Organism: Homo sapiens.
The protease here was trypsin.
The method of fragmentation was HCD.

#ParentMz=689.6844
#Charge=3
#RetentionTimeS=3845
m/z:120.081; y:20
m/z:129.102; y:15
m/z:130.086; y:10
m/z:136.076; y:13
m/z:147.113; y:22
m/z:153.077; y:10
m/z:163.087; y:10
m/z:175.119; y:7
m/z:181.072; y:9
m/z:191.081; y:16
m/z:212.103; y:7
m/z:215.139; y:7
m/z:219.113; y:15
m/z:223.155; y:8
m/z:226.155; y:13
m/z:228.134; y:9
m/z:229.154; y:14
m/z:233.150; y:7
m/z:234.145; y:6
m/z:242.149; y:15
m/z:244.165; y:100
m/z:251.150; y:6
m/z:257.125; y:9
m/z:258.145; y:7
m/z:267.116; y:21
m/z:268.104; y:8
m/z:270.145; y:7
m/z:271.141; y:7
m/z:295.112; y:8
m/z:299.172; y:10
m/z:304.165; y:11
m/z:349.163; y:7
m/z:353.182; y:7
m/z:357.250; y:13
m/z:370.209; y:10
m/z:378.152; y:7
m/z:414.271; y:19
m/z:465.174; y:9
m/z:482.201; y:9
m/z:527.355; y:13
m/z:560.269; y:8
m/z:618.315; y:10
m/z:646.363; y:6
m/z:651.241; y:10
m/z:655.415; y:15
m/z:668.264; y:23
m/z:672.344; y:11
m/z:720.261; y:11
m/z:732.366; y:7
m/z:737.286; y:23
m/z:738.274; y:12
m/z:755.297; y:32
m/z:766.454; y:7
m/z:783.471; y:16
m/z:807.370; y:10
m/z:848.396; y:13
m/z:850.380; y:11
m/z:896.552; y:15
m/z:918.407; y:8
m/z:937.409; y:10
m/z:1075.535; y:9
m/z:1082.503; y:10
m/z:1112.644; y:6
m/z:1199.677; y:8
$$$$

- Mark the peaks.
  147.113: y1; 244.165: y2; 357.250: y3; 414.271: y4; 527.355: y5; 655.415: y6; 783.471: y7; 896.552: y8; 181.072: b1; 268.104: b2; 482.201: b4; 668.264: b6; 755.297: b7; 378.152: b7(2+); 129.102: y1-H2O; 130.086: y1-NH3; 226.155: y2-H2O; 766.454: y7-NH3; 349.163: b3-H2O; 737.286: b7-H2O; 937.409: b9-H2O; 153.077: a1; 242.149: LQ internal; 257.125: QQ internal; 299.172: QLG internal; 370.209: LQQ internal

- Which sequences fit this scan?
  (carb)-HSVDGESLSSELQQLGLPK
Chance of being right: 0.99

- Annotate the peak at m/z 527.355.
  m/z 527.355: y5, the last 5 residues (LGLPK), charge 1+.